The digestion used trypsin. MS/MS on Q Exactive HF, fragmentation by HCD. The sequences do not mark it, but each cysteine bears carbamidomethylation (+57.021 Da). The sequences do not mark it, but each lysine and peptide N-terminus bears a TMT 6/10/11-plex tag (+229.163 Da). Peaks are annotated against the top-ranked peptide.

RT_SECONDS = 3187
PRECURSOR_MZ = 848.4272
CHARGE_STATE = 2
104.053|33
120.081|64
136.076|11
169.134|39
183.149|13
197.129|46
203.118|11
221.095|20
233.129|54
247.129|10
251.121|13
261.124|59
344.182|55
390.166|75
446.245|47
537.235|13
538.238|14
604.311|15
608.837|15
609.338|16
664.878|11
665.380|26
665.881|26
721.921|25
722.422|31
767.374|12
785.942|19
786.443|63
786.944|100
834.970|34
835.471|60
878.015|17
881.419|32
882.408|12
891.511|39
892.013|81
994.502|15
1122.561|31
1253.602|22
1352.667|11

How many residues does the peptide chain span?
12 residues long.

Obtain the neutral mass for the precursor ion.
1694.840 Da = 2 × (m/z − 1.00728).

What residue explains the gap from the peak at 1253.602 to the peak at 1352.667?
The match is valine (V): gap 99.065, residue mass 99.068.

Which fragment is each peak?
104.053: immonium M
136.076: immonium Y
247.129: y2
344.182: y3
604.311: b3
767.374: b4
881.419: b5
994.502: b6
1122.561: b7
1253.602: b8
1352.667: b9

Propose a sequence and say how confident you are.
1. GMWYNLQMVPVE | 0.99

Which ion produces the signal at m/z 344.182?
m/z 344.182 is assigned as y3, that is, the last 3 residues (PVE), charge 1+.

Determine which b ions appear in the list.
b3, b4, b5, b6, b7, b8 and b9.